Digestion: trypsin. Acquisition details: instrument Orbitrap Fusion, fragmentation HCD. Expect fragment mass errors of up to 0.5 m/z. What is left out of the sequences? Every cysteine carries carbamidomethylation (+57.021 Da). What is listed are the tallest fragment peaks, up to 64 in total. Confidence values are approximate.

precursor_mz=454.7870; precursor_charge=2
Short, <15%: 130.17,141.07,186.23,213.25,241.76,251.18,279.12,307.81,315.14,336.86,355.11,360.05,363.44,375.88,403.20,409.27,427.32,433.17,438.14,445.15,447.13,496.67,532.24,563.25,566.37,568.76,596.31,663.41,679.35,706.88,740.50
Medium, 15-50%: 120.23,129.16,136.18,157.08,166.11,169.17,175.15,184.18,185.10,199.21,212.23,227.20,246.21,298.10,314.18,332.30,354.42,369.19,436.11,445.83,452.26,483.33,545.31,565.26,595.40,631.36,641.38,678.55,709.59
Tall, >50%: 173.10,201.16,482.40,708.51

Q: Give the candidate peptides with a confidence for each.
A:
1. TVLLLHGR, 99%

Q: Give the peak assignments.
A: y1 at 175.15; y3 at 369.19; y4 at 482.40; y5 at 595.40; y6 at 708.51; b2 at 201.16; b3 at 314.18; b4 at 427.32; b4-H2O at 409.27; a2 at 173.10; parent-H2O++ at 445.83; y4 isotope at 483.33; y5 isotope at 596.31; y6 isotope at 709.59

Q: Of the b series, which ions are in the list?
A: b2, b3 and b4.